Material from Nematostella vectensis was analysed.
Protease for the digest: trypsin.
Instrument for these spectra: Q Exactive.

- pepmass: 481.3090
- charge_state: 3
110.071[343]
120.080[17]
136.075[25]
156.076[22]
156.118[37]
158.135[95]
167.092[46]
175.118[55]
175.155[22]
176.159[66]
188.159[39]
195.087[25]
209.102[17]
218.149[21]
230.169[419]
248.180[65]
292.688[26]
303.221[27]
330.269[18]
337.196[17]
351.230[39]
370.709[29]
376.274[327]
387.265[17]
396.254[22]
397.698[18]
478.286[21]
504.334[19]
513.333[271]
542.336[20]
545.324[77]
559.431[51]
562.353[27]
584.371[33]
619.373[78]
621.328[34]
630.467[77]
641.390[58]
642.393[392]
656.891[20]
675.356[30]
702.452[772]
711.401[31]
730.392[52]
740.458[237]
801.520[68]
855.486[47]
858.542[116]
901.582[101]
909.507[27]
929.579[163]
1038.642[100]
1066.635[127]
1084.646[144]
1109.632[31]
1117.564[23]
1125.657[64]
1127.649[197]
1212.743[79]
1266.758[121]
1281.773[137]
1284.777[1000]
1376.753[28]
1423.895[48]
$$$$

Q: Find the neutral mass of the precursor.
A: (m/z − 1.00728) × 3 = 1440.905 Da.

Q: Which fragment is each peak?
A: 110.071 H immonium, 230.169 whole tag, 292.688 y3++, 376.274 y1, 513.333 y2, 559.431 a1, 584.371 y3, 641.390 y4, 702.452 b2, 740.458 y5, 801.520 b3, 855.486 y6, 858.542 b4, 901.582 a5, 929.579 b5, 1038.642 a6, 1066.635 b6

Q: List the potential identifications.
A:
  (+229.16)-K(+229.16)DVGAHK(+229.16) (confident, 99%)

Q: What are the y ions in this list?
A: y1, y2, y3, y4, y5 and y6.

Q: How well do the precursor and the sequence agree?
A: With a calculated m/z of 481.3080, the error comes to +2.1 ppm.